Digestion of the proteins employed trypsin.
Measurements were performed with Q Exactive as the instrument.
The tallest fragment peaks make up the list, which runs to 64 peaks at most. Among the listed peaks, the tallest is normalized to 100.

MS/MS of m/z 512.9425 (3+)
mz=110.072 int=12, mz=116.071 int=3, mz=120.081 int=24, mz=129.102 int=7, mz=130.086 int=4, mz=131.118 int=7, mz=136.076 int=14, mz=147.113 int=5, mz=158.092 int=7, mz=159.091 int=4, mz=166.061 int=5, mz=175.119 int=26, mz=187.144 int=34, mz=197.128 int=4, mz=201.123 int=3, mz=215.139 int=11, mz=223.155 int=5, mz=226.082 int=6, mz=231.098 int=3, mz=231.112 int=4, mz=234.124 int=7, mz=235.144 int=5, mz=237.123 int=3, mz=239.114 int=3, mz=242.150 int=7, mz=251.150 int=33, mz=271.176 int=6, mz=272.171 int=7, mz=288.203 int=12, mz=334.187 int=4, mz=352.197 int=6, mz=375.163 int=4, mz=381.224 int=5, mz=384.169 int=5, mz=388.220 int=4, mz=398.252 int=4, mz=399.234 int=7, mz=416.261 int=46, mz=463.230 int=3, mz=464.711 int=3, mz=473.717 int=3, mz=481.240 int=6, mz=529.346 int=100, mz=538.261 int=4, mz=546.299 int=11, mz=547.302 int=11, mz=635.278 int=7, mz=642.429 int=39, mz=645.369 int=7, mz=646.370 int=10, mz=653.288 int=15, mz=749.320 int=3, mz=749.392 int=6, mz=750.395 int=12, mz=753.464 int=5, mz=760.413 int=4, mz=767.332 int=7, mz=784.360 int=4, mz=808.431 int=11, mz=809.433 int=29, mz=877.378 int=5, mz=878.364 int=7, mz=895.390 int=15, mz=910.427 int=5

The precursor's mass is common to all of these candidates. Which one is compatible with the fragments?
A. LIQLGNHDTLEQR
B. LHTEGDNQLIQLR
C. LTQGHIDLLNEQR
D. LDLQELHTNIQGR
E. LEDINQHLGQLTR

(B)
Matched b and y ions: 1 for A, 13 for B, 2 for C, 1 for D and 1 for E.

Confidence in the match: 99%
Fragment matches: 110.07 = immonium H, 158.09 = y1-NH3, 175.12 = y1, 223.16 = a2, 231.10 = int. TE, 239.11 = int. HT, 242.15 = int. QL, 251.15 = b2, 271.18 = y2-NH3, 288.20 = y2, 334.19 = b3-H2O, 352.20 = b3, 375.16 = b7-H2O++, 384.17 = b7++, 398.25 = y3-H2O, 399.23 = y3-NH3, 416.26 = y3, 463.23 = b4-H2O, 481.24 = b4, 529.35 = y4, 538.26 = b5, 635.28 = b6-H2O, 642.43 = y5, 653.29 = b6, 749.32 = b7-H2O, 753.46 = y6-NH3, 767.33 = b7, 877.38 = b8-H2O, 878.36 = b8-NH3, 895.39 = b8